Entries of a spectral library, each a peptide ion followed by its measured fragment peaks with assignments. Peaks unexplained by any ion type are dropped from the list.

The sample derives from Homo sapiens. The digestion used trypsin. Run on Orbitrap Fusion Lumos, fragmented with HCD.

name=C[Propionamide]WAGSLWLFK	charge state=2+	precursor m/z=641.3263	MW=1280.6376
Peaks
  120.081  5.6 = Imm-F
  147.059  17.1 = a1+
  147.113  10.4 = y1+
  159.092  7.1 = Imm-W
  294.182  22.2 = y2+
  333.139  93.3 = a2+
  361.133  23.0 = b2+
  407.266  18.3 = y3+
  432.171  12.0 = b3+
  593.346  15.0 = y4+
  706.428  5.3 = y5+
  793.461  5.8 = y6+
  850.482  46.1 = y7+
  921.519  100.0 = y8+
  1107.595  12.6 = y9+
$$$$
Chance of being right: 90%

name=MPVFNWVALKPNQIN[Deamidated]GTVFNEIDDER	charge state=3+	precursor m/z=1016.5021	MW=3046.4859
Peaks
  169.133  19.1 = int. PV-CO
  175.120  18.6 = y1+
  197.128  21.1 = int. PV
  304.162  57.3 = y2+
  328.170  64.3 = b3+
  340.164  21.5 = int. PNQ
  419.190  21.3 = y3+
  775.360  25.4 = b6+
  874.421  20.8 = b7+
  890.390  23.4 = y7+
  931.435  30.8 = y16++
  995.480  34.5 = y17++
  1037.453  43.4 = y8+
  1087.536  45.9 = y19++
  1136.532  20.6 = y9+
  1137.078  38.8 = y20++
  1230.099  27.9 = y21++
  1287.134  34.5 = y22++
  1294.595  90.4 = y11+
  1360.679  35.9 = y23++
  1409.617  100.0 = y12+
  1522.711  28.6 = y13+
  1861.864  80.3 = y16+
$$$$
Chance of being right: 99%